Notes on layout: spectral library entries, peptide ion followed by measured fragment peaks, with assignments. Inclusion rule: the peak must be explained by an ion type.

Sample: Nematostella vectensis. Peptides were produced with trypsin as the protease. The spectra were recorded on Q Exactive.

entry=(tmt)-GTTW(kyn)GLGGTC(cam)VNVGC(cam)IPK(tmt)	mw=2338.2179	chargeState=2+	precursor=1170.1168
"m/z (Th)","relative abundance [%]","annotation"
"230.170","95","cleaved tag"
"287.190","5","b1+"
"376.274","49","y1+"
"388.238","8","b2+"
"473.327","100","y2+"
"489.285","5","b3+"
"586.410","6","y3+"
"679.360","10","b4+"
"736.378","11","b5+"
"803.461","15","y5+"
"821.467","9","a6+"
"849.464","11","b6+"
"906.478","5","b7+"
"1016.570","5","y7+"
END
Assignment confidence: highly likely

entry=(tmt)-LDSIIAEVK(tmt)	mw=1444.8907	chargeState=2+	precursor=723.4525
"m/z (Th)","relative abundance [%]","annotation"
"230.169","100","cleaved tag"
"315.258","18","a1+"
"343.253","31","b1+"
"376.274","38","y1+"
"458.280","40","b2+"
"475.342","23","y2+"
"545.312","20","b3+"
"604.386","16","y3+"
"630.401","12","a4+"
"640.385","5","b4-H2O+"
"658.394","29","b4+"
"675.421","25","y4+"
"714.445","8","prec-H2O++"
"771.477","22","b5+"
"788.505","22","y5+"
"842.515","16","b6+"
"901.591","6","y6+"
"971.557","25","b7+"
"988.619","19","y7+"
"1070.626","14","b8+"
"1103.649","15","y8+"
END
Assignment confidence: almost certain

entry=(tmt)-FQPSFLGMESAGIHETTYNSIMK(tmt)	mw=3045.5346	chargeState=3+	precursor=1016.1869
"m/z (Th)","relative abundance [%]","annotation"
"104.053","15","imm M"
"110.071","100","imm H"
"120.081","12","imm F"
"230.170","90","cleaved tag"
"239.113","7","int(HE-CO)"
"249.097","7","int(HE-H2O)"
"267.108","23","int(HE)"
"349.243","8","a1+"
"376.275","48","y1+"
"377.238","30","b1+"
"477.297","8","a2+"
"505.296","45","b2+"
"507.316","34","y2+"
"620.399","13","y3+"
"689.379","8","b4+"
"707.431","19","y4+"
"821.474","23","y5+"
"836.449","20","b5+"
"949.533","22","b6+"
"984.532","17","y6+"
"1006.554","32","b7+"
"1085.585","15","y7+"
"1137.592","10","b8+"
"1186.632","21","y8+"
"1266.636","9","b9+"
"1315.678","14","y9+"
"1353.670","8","b10+"
"1452.732","15","y10+"
"1481.728","18","b12+"
"1594.808","8","b13+"
END
Assignment confidence: almost certain

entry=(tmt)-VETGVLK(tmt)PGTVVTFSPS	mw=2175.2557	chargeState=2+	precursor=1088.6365
"m/z (Th)","relative abundance [%]","annotation"
"185.092","13","y2-H2O+"
"203.102","65","y2+"
"230.170","100","cleaved tag"
"290.134","16","y3+"
"301.243","18","a1+"
"329.238","29","b1+"
"458.280","28","b2+"
"559.327","9","b3+"
"616.348","13","b4+"
"715.417","23","b5+"
"820.011","38","b12++"
"828.501","16","b6+"
"861.531","16","b13-H2O++"
"870.536","31","b13++"
"935.063","7","b14-H2O++"
"987.578","10","b15++"
"1185.758","79","b7+"
"1412.884","9","a10+"
"1440.879","31","b10+"
"1511.951","15","a11+"
"1539.946","43","b11+"
END
Assignment confidence: almost certain